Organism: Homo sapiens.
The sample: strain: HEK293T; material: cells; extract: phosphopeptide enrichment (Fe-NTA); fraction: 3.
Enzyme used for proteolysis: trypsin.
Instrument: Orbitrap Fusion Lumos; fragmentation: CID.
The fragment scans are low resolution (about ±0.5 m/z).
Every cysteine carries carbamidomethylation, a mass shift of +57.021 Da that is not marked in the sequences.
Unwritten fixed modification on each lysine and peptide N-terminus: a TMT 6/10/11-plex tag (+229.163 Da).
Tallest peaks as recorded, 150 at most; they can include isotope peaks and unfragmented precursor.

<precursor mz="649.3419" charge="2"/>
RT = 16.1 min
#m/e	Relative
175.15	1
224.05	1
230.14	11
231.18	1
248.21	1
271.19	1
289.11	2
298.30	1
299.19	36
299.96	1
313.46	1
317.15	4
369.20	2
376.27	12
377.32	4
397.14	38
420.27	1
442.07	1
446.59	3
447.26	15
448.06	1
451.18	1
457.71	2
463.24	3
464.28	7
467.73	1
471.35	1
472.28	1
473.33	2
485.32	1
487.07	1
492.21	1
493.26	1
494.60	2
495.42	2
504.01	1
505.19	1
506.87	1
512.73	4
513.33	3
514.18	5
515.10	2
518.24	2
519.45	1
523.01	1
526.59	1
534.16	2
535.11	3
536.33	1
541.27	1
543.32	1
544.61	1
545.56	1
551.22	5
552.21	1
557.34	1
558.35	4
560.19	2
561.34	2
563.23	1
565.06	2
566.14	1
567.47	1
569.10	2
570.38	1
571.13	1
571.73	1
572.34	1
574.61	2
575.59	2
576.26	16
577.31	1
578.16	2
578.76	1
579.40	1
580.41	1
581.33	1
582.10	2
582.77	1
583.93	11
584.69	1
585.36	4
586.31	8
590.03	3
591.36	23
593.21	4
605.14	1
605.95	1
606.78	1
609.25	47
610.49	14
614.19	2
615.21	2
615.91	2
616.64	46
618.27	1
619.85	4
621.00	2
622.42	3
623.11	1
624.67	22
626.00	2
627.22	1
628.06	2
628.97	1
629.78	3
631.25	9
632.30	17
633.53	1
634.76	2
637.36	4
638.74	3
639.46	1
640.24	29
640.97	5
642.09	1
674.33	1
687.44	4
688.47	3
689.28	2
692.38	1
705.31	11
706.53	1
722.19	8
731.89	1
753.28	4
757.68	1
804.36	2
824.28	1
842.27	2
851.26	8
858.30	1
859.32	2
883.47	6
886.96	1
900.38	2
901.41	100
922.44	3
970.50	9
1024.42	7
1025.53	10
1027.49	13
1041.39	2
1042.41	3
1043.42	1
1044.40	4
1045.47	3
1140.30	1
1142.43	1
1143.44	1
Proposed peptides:
1. S[+79.9663]PVEEAK (confidence 0.99)
Elemental formula: C48[13C]8H95N10[15N]2O20P; Calculated mass: 1296.6732 Da; Protein's organism: Homo sapiens
Ions assigned: 901.41 y6; 397.14 b1; 640.24 parent-H2O(2+); 576.26 y3; 447.26 y2; 376.27 y1; 705.31 y4; 722.19 b4; 851.26 b5; 883.47 y6-H2O; 377.32 y1 iso1; 593.21 b3; 753.28 b5-H3PO4; 558.35 y3-H2O; 922.44 b6; 369.20 a1; 577.31 y3 iso1